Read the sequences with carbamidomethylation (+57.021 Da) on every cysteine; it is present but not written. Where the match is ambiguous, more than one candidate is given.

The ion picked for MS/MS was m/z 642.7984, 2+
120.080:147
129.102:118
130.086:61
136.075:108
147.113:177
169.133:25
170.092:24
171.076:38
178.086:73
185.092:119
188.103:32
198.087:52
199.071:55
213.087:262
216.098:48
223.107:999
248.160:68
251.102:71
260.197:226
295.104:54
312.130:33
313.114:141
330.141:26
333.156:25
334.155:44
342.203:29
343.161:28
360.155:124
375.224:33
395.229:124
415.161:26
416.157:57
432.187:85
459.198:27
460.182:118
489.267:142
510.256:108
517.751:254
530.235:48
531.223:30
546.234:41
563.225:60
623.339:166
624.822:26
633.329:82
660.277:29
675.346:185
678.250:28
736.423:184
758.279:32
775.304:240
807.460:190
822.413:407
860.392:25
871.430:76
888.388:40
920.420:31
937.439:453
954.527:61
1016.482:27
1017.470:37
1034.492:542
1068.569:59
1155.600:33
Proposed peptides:
* SYPDFWNDLK: very strong
Theoretical neutral mass: 1283.5823 Da
Precursor mass error: -0.0 ppm
Bonds covered: 8 of 9
Source protein: 3-phosphoshikimate 1-carboxyvinyltransferase (aroA, A5FMM6)
Observed mass: 1283.582 Da
Assigned peaks: 120.080 [imm. F], 129.102 [y1-H2O+], 130.086 [y1-NH3+], 136.075 [imm. Y], 147.113 [y1+], 185.092 [internal PD-CO], 213.087 [internal PD], 223.107 [a2+], 251.102 [b2+], 260.197 [y2+], 330.141 [b3-H2O+], 334.155 [internal FW], 343.161 [internal NDL], 360.155 [internal PDF], 375.224 [y3+], 416.157 [internal WND], 489.267 [y4+], 517.751 [y8++], 546.234 [internal PDFW], 563.225 [internal DFWN], 660.277 [internal PDFWN], 675.346 [y5+], 775.304 [internal PDFWND], 822.413 [y6+], 920.420 [y7-NH3+], 937.439 [y7+], 1016.482 [y8-H2O+], 1017.470 [y8-NH3+], 1034.492 [y8+]
Probable co-eluting peptide: QSNFAILDFTK [z=2] - 216.098 [b2+], 248.160 [y2+], 395.229 [y3+], 510.256 [y4+], 623.339 [y5+], 736.423 [y6+], 807.460 [y7+], 954.527 [y8+], 1068.569 [y9+], 1155.600 [y10+]

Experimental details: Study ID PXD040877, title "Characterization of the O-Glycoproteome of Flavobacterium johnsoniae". The sample was sourced from Flavobacterium johnsoniae UW101. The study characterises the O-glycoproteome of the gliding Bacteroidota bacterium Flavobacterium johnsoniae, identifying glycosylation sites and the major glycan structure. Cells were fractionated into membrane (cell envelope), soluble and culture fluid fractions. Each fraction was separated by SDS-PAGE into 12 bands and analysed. The sample: strain: UW101; extract: SDS-PAGE gel bands, trypsin digest. The digest was prepared with trypsin. Instrument for these spectra: Orbitrap Fusion Lumos.